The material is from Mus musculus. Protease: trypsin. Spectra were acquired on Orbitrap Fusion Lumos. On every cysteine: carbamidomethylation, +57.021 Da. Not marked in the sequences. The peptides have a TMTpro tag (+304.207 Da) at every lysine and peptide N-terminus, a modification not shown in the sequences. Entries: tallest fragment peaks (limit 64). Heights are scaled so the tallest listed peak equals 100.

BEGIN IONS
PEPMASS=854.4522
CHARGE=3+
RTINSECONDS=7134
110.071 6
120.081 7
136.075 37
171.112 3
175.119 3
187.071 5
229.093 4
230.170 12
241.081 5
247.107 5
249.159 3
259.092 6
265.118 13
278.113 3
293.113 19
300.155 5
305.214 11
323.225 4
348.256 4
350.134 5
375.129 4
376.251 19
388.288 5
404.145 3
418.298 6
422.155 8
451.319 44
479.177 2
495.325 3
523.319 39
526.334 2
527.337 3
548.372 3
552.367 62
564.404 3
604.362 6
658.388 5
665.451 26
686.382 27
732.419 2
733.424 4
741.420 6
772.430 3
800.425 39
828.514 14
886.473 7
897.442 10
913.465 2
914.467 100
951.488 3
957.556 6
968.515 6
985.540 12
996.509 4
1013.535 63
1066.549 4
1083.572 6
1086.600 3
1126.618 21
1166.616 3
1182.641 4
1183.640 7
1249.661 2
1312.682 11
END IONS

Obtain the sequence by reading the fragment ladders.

For precursor m/z 854.4522 and charge 3+: neutral mass 2560.335 Da.

y ladder as read from the C-terminus, with water plus a proton (19.018) as the base:
y1 451.319: +432.301 = K(+304.21)
y2 552.367: +101.048 = T
y3 665.451: +113.084 = L/I
y4 828.514: +163.063 = Y
y5 957.556: +129.042 = E
y6 1086.600: +129.044 = E
y7 1249.661: +163.061 = Y
Going from the last y ion to the whole peptide (MH+): 1311.68 = a stretch of undetermined residues

b series | from N-terminus | start H+ (1.007):
b1 376.251: +375.244 = A with the terminal +304.21
b2 523.319: +147.068 = F
b3 686.382: +163.063 = Y
b4 800.425: +114.043 = N
b5 914.467: +114.042 = N
b6 1013.535: +99.068 = V
b7 1126.618: +113.083 = L/I
b8 1183.640: +57.022 = G
b9 1312.682: +129.042 = E

The matched sequence, AFYNNVLGEYEEYITK, has a theoretical mass of 2560.335 Da. The mass differences alone cannot distinguish L from I.

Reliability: 99%
Fragment annotation: b(5) (914.467), b(6) (1013.535), y(2) (552.367), y(1) (451.319), b(4) (800.425), b(2) (523.319), imm Y (136.075), b(3) (686.382), y(3) (665.451), b(7) (1126.618), int. EY (293.113), b(1) (376.251), y(4) (828.514), int. EY-CO (265.118), a(6) (985.540), tag ion (305.214), b(9) (1312.682), b(5)-NH3 (897.442), int. EYE (422.155), a(5) (886.473), imm F (120.081), b(8) (1183.640), y(5) (957.556), int. EE (259.092), int. LGE (300.155), int. EE-H2O (241.081), int. GE (187.071), a(3) (658.388), int. GEY (350.134), a(1) (348.256), int. NN (229.093), b(6)-NH3 (996.509), int. YN (278.113), int. EYE-H2O (404.145), a(2) (495.325), y(6) (1086.600), a(4) (772.430), int. LG (171.112), b(8)-NH3 (1166.616), int. GEYE (479.177), y(7) (1249.661)